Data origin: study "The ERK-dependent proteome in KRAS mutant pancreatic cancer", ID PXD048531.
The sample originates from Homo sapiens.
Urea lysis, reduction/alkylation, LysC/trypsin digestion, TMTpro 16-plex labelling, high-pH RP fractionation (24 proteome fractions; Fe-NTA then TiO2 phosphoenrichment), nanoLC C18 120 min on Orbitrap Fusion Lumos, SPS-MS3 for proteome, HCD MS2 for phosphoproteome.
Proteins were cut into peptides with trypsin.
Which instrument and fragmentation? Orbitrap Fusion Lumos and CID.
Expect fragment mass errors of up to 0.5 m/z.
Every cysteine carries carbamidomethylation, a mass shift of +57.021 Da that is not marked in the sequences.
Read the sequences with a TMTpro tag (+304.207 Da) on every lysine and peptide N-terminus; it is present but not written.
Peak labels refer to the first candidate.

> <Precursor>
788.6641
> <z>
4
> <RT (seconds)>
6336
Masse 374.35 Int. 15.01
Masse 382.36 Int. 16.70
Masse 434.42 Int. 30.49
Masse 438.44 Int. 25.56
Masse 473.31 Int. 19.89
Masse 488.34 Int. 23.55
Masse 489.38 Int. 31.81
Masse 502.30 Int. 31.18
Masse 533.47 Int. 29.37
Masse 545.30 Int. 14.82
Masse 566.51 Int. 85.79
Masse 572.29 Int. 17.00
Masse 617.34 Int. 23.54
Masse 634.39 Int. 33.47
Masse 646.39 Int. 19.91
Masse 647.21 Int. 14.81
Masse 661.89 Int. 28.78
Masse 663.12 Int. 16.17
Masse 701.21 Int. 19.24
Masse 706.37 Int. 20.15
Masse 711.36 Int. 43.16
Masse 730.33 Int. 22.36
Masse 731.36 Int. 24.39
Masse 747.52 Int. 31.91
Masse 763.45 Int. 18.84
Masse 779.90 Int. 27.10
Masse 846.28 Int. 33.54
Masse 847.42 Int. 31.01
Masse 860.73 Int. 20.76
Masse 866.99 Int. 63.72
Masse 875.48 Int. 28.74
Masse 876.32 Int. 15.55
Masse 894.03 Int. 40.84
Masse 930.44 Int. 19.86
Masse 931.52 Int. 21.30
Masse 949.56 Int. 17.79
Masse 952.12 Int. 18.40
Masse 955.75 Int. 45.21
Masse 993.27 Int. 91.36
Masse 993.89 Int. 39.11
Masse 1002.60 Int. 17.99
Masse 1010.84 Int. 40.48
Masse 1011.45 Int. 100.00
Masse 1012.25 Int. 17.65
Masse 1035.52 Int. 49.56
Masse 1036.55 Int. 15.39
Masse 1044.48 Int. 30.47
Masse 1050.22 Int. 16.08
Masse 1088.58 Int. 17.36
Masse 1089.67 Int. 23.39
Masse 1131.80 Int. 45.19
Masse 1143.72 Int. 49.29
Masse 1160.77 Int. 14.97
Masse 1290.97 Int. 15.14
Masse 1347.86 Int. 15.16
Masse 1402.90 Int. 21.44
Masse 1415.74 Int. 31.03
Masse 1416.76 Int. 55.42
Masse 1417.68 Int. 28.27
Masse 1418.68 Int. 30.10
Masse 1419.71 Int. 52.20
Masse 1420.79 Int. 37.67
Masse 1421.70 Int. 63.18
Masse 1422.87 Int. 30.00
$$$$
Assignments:
473.31 → y4
572.29 → y5 +V
1035.52 → y9
1011.45 → y18^2
634.39 → b3 +VTE
747.52 → b4 +L
875.48 → b5 +Q
438.44 → b5^2
952.12 → b14^2
1290.97 → b20^2
1050.22 → b16-18^2
1131.80 → b7 or b17-18^2
876.32 → b5+i
1036.55 → y9+i
ID: VTELQQQPLCTSVNTIYDNAVQGLR (0.90)
Mods: only the fixed ones
Molecular formula: C129[13C]7H224N36[15N]2O45S
Theoretical neutral mass: 3150.6304 Da
Precursor mass error: -1.0 ppm
Bonds covered: 8 of 24
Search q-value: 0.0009
Source protein: Leucine-rich repeat-containing protein 59 (LRRC59, Q96AG4)
Position in protein: 268-292
Protein's organism: Homo sapiens
Residues whose order the peaks leave open: V1-E3, P8-N14, T15-I16, Y17-A20, Q22-R25